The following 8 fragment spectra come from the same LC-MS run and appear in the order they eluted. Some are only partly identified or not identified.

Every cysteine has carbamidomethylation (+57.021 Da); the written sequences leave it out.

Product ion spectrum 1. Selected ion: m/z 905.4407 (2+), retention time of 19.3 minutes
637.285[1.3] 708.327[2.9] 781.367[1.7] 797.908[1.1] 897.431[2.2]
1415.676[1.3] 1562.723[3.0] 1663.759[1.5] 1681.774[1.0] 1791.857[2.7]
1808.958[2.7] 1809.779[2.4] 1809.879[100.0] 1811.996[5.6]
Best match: SEYKERHENEIFTK (0.90)
Calculated mass: 1808.8693 Da
Assignments: b5 (637.285) | b11^2+ (708.327) | b11 (1415.676) | b12 (1562.723) | b13 (1663.759) | precursor (1809.879)

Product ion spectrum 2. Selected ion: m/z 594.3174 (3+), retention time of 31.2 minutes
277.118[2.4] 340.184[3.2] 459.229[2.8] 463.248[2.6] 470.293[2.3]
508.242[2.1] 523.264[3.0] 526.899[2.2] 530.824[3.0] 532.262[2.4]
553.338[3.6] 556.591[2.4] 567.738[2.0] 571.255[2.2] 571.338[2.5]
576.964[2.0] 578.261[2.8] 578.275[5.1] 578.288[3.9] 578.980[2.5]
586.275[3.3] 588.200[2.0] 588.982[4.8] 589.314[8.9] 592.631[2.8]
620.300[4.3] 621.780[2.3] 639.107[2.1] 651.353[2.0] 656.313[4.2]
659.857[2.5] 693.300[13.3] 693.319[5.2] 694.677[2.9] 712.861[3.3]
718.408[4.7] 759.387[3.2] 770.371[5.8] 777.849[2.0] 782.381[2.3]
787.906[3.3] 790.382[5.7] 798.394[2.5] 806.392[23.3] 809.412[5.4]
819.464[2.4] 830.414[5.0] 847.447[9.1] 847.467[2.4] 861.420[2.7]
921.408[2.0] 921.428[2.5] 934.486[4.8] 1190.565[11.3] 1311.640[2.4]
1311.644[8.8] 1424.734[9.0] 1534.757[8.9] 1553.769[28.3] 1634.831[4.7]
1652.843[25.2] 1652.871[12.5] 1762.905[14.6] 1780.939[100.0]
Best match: KVEITFEKLDDNTTK (0.99)
Calculated mass: 1779.9254 Da
Assignments: int FE (277.118) | b3-NH3 (340.184) | y8-NH3^2+ (459.229) | y4 (463.248) | b4 (470.293) | y9-H2O^2+ (523.264) | y9^2+ (532.262) | b5-H2O (553.338) | b5 (571.338) | y5 (578.275) | y11^2+ (656.313) | b11^2+ (659.857) | y6 (693.300) | y12^2+ (712.861) | b6 (718.408) | y7 (806.392) | b14-NH3^2+ (809.412) | b7-NH3 (830.414) | b7 (847.447) | y8 (934.486) | y11 (1311.644) | y12 (1424.734) | y13 (1553.769) | b14 (1634.831) | y14 (1652.843)

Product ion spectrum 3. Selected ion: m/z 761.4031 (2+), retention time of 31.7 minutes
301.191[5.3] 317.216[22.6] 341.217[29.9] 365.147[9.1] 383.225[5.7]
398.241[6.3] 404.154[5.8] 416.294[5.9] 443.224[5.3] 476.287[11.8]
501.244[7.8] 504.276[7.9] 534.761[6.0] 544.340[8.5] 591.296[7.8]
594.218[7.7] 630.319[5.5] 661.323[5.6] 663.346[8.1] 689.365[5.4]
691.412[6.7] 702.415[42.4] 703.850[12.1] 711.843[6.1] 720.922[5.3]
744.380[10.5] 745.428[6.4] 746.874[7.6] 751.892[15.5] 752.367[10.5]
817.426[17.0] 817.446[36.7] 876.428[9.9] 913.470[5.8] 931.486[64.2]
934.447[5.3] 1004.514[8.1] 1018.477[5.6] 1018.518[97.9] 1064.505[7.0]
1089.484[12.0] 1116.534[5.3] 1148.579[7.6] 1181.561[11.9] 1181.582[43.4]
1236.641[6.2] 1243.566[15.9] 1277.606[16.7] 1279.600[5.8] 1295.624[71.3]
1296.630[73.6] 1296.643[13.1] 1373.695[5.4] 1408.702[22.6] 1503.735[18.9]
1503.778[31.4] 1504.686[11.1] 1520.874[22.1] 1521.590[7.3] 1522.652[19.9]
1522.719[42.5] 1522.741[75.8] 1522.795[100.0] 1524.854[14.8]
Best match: IINYSNDGTQVGLK (0.99)
Calculated mass: 1520.7835 Da
Assignments: y3 (317.216) | b3 (341.217) | int NYS (365.147) | int QVGL (398.241) | y4 (416.294) | a4 (476.287) | y10-NH3^2+ (501.244) | b4 (504.276) | y5 (544.340) | y11^2+ (591.296) | y7 (702.415) | y8 (817.446) | y9-H2O (913.470) | y9 (931.486) | y10 (1018.518) | b10-NH3 (1089.484) | y11 (1181.582) | y12-H2O (1277.606) | y12 (1295.624) | y12 isotope (1296.630) | y13 (1408.702)

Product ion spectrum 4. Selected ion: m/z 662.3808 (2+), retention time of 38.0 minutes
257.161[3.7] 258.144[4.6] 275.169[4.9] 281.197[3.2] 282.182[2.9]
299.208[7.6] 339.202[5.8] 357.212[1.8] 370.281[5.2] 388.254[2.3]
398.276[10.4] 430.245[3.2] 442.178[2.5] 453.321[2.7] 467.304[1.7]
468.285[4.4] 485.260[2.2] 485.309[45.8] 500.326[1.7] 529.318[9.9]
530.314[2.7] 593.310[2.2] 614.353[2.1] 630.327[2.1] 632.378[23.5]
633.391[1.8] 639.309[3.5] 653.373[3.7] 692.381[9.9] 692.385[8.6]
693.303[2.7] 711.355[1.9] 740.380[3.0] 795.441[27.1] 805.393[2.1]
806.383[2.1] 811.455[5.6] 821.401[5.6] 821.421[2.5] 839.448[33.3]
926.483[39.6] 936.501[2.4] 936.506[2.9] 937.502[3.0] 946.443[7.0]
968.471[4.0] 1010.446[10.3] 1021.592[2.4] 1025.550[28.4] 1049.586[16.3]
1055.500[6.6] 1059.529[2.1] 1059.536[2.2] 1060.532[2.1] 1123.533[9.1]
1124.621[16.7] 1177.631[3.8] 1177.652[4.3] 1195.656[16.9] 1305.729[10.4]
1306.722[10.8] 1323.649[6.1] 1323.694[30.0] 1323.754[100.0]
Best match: KAVVMYFPIQK (0.99)
Calculated mass: 1322.7421 Da
Assignments: y2-H2O (257.161) | y2-NH3 (258.144) | y2 (275.169) | b3-H2O (281.197) | b3-NH3 (282.182) | b3 (299.208) | int PIQ (339.202) | a4 (370.281) | y3 (388.254) | b4 (398.276) | int MYF (442.178) | y4-NH3 (468.285) | y4 (485.309) | b5 (529.318) | y5 (632.378) | precursor-H2O^2+ (653.373) | b6 (692.381) | y6 (795.441) | a7 (811.455) | b7 (839.448) | y7 (926.483) | b8 (936.501) | a9 (1021.592) | y8 (1025.550) | b9 (1049.586) | y9 (1124.621) | b10 (1177.652) | y10 (1195.656) | precursor (1323.754)

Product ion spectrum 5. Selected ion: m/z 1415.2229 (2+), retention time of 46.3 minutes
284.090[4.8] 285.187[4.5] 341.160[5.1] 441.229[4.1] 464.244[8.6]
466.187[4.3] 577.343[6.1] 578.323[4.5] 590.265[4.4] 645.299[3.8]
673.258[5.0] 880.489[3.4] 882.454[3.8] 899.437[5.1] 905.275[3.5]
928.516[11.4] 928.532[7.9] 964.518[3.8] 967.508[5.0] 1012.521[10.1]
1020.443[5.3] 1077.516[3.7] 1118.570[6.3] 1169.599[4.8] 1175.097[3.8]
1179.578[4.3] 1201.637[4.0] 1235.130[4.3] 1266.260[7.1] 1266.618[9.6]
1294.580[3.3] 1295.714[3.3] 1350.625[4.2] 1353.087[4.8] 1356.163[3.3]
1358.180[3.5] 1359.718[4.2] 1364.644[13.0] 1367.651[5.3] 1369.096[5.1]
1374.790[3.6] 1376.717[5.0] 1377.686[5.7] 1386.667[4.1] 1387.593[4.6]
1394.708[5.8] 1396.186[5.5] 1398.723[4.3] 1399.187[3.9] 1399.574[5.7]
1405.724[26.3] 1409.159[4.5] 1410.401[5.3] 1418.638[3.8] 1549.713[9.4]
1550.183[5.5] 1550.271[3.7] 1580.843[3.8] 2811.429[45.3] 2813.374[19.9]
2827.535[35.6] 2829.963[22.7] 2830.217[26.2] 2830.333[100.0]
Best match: NGEKDELILGPYVGAETDHTIIPYGK (0.60)
Assignments: b3-NH3 (284.090) | y4 (464.244) | b8 (899.437) | y8 (928.532) | b9 (1012.521) | y25^2+ (1358.180)

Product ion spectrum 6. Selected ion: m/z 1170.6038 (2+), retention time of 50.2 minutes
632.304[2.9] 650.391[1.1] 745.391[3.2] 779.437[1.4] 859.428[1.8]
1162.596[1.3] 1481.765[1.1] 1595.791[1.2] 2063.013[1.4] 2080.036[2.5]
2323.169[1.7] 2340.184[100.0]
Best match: FIQENINPTIEFDEFKDIK (0.90)
Calculated mass: 2339.1685 Da
Assignments: b5 (632.304) | y5 (650.391) | b6 (745.391) | y6 (779.437) | b7 (859.428) | y12 (1481.765) | y13 (1595.791) | b17-H2O (2063.013) | y17 (2080.036) | precursor (2340.184)

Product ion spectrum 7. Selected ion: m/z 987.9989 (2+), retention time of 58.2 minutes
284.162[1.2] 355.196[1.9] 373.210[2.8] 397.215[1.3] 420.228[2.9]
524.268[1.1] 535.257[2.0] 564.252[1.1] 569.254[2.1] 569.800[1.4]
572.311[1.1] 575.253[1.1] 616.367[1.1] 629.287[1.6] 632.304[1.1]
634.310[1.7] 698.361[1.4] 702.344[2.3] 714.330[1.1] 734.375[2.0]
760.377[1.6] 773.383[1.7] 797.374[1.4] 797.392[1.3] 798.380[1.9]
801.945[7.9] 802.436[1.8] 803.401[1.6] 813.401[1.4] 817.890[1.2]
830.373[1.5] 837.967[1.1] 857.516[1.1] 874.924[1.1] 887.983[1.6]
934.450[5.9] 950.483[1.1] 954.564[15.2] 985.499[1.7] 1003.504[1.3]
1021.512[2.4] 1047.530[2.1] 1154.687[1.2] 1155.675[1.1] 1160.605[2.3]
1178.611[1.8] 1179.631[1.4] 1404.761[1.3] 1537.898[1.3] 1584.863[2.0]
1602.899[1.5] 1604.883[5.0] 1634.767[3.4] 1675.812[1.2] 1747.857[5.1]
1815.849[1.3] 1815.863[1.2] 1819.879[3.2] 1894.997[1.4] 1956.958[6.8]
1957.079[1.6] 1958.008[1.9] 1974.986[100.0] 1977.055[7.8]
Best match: NLLDEETLLHYVDCLK (0.90)
Calculated mass: 1973.9768 Da
Assignments: y3 (420.228) | y8^2+ (524.268) | y4 (535.257) | b6 (714.330) | y12^2+ (760.377) | b7-H2O (797.374) | y6 (797.392) | y13^2+ (817.890) | y7 (934.450) | y8 (1047.530) | y9 (1160.605) | b10 (1178.611) | y13 (1634.767) | y14 (1747.857) | precursor (1974.986)

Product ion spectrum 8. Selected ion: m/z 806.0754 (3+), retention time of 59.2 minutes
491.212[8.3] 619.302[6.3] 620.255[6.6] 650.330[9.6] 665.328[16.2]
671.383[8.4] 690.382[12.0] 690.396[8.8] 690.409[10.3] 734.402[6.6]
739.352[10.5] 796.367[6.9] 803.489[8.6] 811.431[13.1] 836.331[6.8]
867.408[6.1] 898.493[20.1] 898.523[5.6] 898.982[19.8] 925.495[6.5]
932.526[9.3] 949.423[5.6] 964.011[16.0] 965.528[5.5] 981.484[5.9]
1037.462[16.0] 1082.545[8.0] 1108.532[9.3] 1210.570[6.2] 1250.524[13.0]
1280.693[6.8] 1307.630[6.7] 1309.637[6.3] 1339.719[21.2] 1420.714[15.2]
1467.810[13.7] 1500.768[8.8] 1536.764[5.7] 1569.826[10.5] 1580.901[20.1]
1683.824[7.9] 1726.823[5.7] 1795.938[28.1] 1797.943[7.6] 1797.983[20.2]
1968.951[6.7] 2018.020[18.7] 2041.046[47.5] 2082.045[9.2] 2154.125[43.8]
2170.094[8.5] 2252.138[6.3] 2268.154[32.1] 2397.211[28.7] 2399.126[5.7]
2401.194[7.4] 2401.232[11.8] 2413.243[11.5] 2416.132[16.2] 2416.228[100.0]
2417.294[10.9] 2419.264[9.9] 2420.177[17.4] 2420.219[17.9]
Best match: FDLDESEIKPYFEITTVLEK (0.99)
Calculated mass: 2415.2097 Da
Assignments: b4 (491.212) | b5 (620.255) | y6 (690.409) | y12^2+ (734.402) | y7 (803.489) | b7 (836.331) | y15^2+ (898.982) | y8 (932.526) | b8 (949.423) | y11 (1339.719) | y12 (1467.810) | y13 (1580.901) | b14 (1726.823) | y17 (2041.046) | y18 (2154.125) | b19-H2O (2252.138) | precursor (2416.228)

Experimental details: Source species: Chryseobacterium nematophagum. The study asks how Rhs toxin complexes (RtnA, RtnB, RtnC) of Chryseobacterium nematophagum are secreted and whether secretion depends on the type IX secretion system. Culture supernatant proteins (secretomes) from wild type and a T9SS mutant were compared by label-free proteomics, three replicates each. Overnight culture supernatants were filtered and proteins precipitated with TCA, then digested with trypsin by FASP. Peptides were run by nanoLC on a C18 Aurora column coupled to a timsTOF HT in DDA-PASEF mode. The sample: material: culture supernatant (secreted proteins); time: overnight culture; extract: TCA precipitation. Enzymatic digestion was performed using trypsin. The spectra were recorded on timsTOF HT.